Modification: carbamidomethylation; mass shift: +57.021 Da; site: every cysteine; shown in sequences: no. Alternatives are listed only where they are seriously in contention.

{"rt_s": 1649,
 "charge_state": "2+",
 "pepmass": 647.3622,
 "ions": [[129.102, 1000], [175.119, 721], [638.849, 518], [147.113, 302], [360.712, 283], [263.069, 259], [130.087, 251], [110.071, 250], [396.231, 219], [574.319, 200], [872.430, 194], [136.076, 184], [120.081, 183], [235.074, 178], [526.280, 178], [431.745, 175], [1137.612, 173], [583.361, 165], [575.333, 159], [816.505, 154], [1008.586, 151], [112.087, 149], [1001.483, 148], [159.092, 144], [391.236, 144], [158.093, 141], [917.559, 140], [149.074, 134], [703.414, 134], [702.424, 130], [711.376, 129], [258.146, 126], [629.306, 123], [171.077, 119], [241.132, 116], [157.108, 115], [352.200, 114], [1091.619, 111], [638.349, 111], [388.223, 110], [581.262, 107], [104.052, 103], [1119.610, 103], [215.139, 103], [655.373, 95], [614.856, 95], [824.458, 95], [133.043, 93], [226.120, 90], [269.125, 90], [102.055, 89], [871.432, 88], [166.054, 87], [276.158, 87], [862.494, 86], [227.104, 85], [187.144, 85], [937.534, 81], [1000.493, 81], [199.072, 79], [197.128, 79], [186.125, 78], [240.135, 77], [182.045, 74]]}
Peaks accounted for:
  175.119 y_1
  574.319 y_5
  711.376 y_6
  824.458 y_7
  937.534 y_8
  1008.586 y_9
  1137.612 y_10
  583.361 b_5
  360.712 b_6²⁺
  396.231 b_7²⁺
  862.494 b_8
  431.745 b_8²⁺
  1119.610 b_10
  157.108 y_1-H2O
  158.093 y_1-NH3
  269.125 b_2-NH3
  352.200 b_6-NH3²⁺
  1091.619 a_10
  638.349 precursor-H2O²⁺
  638.849 precursor-NH3²⁺
  102.055 imm. E
  110.071 imm. H
  112.087 imm. R-NH3
  159.092 imm. W
Putative peptide: REALLHAAWAR (confidence 99%)
Formula: C58H92N20O14
Precursor mass error: -0.3 ppm
Explained intensity: 42%
Bonds covered: 9 of 10
Residues whose order the peaks leave open: W9-A10

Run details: Experimental condition: run type: standard. Ion dissociation was performed by HCD. The sample consists of synthetic peptides.